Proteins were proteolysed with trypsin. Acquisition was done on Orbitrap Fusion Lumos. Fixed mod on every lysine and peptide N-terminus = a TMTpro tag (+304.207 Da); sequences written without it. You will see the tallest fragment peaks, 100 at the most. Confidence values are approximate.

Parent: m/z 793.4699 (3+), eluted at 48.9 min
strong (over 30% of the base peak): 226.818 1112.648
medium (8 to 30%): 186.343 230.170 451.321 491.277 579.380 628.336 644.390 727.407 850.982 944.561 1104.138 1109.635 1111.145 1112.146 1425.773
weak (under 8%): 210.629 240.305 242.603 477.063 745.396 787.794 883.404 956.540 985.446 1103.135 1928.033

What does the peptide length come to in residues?
It has 14 residues.

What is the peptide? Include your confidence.
1. ADHVQKGEINVGAK - 99%

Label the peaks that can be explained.
451.32: y1; 491.28: b2; 579.38: y3; 628.34: b3; 644.39: b6(2+); 727.41: b4; 787.79: parent-NH3(3+); 850.98: b10(2+); 944.56: y12(2+)